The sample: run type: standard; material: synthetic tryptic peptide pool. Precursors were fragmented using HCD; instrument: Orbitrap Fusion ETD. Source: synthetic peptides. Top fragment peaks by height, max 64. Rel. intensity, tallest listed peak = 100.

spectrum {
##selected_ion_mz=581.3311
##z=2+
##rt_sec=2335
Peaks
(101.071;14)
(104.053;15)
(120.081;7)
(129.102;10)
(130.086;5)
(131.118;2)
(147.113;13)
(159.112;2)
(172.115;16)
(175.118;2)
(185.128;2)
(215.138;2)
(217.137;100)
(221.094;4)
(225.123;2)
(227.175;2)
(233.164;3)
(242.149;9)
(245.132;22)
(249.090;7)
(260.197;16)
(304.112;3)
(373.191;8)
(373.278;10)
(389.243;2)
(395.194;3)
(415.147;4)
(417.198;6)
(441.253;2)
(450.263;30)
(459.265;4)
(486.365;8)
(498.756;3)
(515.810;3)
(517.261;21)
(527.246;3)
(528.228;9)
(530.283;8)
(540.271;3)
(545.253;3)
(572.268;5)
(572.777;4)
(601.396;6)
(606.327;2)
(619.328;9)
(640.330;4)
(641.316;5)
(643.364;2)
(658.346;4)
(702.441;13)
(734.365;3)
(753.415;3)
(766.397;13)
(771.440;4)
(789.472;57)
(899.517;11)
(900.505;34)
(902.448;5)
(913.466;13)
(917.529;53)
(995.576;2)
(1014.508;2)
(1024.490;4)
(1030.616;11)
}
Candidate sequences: {"MLQSTDLILK": "99%"}
Mass error: +0.1 ppm | Intensity explained: 70% | Backbone bonds with an ion: 9 of 9 | Observed mass: 1160.648 Da | Cleavage: one end was not made by the enzyme
Fragment matches: 101.071 (immonium Q), 104.053 (immonium M), 129.102 (y1-H2O), 130.086 (y1-NH3), 147.113 (y1), 217.137 (a2), 227.175 (internal LI), 242.149 (internal LQ), 245.132 (b2), 260.197 (y2), 304.112 (internal STD), 373.191 (b3), 373.278 (y3), 417.198 (internal STDL), 450.263 (y8-H2O 2+), 459.265 (y8 2+), 486.365 (y4), 515.810 (y9 2+), 601.396 (y5), 702.441 (y6), 789.472 (y7), 899.517 (y8-H2O), 900.505 (y8-NH3), 917.529 (y8), 1030.616 (y9)